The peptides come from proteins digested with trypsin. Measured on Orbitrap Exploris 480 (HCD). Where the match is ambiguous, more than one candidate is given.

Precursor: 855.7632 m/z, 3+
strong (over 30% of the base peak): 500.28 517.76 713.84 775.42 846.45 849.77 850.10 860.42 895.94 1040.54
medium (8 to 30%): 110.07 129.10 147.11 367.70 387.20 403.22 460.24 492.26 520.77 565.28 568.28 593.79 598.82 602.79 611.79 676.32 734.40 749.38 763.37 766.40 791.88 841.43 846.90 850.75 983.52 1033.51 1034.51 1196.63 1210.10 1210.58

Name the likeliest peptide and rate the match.
#1 RTEIPHANDTSFGVGHAPLSTTEK 99%

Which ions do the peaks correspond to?
imm H 110.07
y1-H2O+ 129.10
y1+ 147.11
b6++ 367.70
b3+ 387.20
b7++ 403.22
b8++ 460.24
y9++ 492.26
b4+ 500.28
b9++ 517.76
y10++ 520.77
y5+ 565.28
b10++ 568.28
y12++ 598.82
b11-H2O++ 602.79
b11++ 611.79
b12-H2O++ 676.32
b13++ 713.84
b6+ 734.40
b14++ 763.37
y15++ 766.40
y7+ 775.42
b15++ 791.88
precursor-H2O+++ 849.77
precursor-NH3+++ 850.10
b16++ 860.42
b17++ 895.94
y9+ 983.52
y20++ 1033.51
b9+ 1034.51
y10+ 1040.54
y12+ 1196.63
b23++ 1210.10

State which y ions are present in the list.
y1, y5, y7, y9, y10, y12, y15 and y20.